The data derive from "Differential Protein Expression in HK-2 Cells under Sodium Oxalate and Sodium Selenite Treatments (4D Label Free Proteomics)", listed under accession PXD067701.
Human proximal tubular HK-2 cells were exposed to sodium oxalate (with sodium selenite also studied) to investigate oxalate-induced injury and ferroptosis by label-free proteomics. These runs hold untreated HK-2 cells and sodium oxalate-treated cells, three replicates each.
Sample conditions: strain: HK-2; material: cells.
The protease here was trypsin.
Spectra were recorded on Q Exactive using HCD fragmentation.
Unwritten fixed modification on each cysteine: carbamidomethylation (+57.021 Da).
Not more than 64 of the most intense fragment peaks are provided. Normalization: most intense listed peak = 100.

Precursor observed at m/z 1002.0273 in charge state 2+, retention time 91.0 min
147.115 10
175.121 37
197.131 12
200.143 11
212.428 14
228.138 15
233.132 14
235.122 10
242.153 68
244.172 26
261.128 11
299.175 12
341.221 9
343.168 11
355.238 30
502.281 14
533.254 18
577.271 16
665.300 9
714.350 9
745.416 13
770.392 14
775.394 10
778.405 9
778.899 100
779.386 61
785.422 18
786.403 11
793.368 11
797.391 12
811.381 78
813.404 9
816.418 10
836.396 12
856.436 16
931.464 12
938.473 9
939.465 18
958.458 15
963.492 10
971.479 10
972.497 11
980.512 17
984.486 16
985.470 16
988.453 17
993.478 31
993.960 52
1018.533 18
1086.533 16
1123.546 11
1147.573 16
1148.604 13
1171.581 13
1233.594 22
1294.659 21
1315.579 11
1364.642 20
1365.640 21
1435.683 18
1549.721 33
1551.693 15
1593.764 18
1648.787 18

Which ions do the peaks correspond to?
811.38 (y6+), 242.15 (b3+), 1549.72 (y12+), 355.24 (b4+), 1233.59 (y9+), 1365.64 (y10+ isotope), 1364.64 (y10+), 1648.79 (y13+), 1435.68 (y11+), 939.47 (y7+), 577.27 (y4+), 1086.53 (y8+), 793.37 (y6-H2O+), 147.12 (y1+)

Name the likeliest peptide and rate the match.
1) GALLVNAMFFKPHWDEK	0.99

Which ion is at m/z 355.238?
m/z 355.238: b4+, the first 4 residues (GALL), charge 1+.

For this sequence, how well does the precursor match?
By calculation the m/z is 1002.0140, which means an error of +13.3 ppm.

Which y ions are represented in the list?
y1, y4, y6, y7, y8, y9, y10, y11, y12 and y13.

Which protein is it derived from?
Serpin H1 (SERPINH1, P50454), residues 197 to 213.